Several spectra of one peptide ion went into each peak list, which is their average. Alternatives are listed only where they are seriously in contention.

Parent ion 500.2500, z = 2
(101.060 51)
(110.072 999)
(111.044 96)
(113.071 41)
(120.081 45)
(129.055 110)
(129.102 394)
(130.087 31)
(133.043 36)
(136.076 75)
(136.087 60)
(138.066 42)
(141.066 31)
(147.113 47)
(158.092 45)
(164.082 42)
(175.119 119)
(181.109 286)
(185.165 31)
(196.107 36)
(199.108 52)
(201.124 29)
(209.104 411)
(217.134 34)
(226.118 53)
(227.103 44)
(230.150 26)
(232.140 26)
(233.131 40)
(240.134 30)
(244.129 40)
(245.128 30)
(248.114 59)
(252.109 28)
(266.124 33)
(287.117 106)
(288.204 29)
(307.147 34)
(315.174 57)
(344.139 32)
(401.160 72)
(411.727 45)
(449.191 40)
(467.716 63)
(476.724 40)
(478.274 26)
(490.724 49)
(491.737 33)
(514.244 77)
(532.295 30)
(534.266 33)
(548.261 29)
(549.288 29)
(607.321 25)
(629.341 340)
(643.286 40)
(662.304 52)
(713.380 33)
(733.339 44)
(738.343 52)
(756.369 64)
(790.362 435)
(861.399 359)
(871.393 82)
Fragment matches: 287.117 y2 +HM; 344.139 y3 +G; 401.160 y4 +G; 514.244 y5 +L; 643.286 y6 +E; 756.369 y7 +L; 871.393 y8 +D; 244.129 b2 +KD; 713.380 b7; 226.118 b2-18; 227.103 b2-17; 491.737 parent-17^2; 252.109 int. GGH; 110.072 imm H
Ranking: {"KDLELGGHM": "99%"}
Chemical formula: C42H70N12O14S; Monoisotopic mass: 998.4855 Da; Share of listed intensity explained: 29%; Cleavages seen: 7 of 8; Organism: Escherichia coli; Order not shown by the fragments: H8-M9

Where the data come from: Species of origin: Escherichia coli. These are HCD spectra.